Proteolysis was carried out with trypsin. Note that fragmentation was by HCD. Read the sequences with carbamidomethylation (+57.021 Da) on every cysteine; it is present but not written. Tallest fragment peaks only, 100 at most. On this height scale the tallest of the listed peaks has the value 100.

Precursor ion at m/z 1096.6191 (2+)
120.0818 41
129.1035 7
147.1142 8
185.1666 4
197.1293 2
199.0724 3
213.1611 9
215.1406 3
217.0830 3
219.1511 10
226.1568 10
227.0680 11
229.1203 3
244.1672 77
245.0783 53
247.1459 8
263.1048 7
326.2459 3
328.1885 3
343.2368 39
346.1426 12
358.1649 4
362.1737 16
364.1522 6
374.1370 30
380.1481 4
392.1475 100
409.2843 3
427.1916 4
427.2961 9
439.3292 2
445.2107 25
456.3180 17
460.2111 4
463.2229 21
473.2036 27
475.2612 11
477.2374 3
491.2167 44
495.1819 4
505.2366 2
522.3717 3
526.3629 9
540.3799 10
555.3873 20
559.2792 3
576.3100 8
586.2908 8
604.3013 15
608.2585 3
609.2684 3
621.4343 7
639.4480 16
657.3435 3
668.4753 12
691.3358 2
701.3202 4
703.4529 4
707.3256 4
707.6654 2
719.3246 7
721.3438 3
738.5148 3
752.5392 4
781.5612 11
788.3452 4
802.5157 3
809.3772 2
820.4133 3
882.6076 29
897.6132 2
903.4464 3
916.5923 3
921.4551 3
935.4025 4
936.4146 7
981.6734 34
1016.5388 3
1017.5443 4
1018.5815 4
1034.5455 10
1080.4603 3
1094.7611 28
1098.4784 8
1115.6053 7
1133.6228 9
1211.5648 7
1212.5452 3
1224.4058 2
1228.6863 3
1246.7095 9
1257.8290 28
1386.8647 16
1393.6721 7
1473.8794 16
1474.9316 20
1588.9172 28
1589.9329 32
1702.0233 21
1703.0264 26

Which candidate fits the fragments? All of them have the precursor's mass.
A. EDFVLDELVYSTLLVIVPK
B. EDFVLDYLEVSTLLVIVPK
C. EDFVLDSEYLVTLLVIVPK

Select C (EDFVLDSEYLVTLLVIVPK).

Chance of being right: 0.99
Peak labels: 120.08 -> imm F, 129.10 -> y1-H2O, 147.11 -> y1, 185.17 -> VL-CO internal, 197.13 -> VP internal, 213.16 -> VL internal, 215.14 -> TL internal, 217.08 -> a2, 219.15 -> FV-CO internal, 226.16 -> y2-H2O, 227.07 -> b2-H2O, 229.12 -> LD internal, 244.17 -> y2, 245.08 -> b2, 247.15 -> FV internal, 263.10 -> DF internal, 326.25 -> LLV internal, 328.19 -> VLD internal, 343.24 -> y3, 362.17 -> DFV internal, 364.15 -> a3, 374.14 -> b3-H2O, 380.15 -> SEY internal, 392.15 -> b3, 409.28 -> VIVP internal, 427.30 -> LVTL internal, 439.33 -> LLVI internal, 456.32 -> y4, 463.22 -> a4, 473.20 -> b4-H2O, 475.26 -> DFVL internal, 491.22 -> b4, 555.39 -> y5, 576.31 -> a5, 586.29 -> b5-H2O, 604.30 -> b5, 668.48 -> y6, 691.34 -> a6, 701.32 -> b6-H2O, 719.32 -> b6, 781.56 -> y7, 788.35 -> b7-H2O, 882.61 -> y8, 935.40 -> b8, 981.67 -> y9, 1080.46 -> b9-H2O, 1094.76 -> y10, 1098.48 -> b9, 1211.56 -> b10, 1257.83 -> y11, 1386.86 -> y12, 1393.67 -> b12-H2O, 1473.88 -> y13, 1588.92 -> y14, 1589.93 -> y14 M+1, 1702.02 -> y15, 1703.03 -> y15 M+1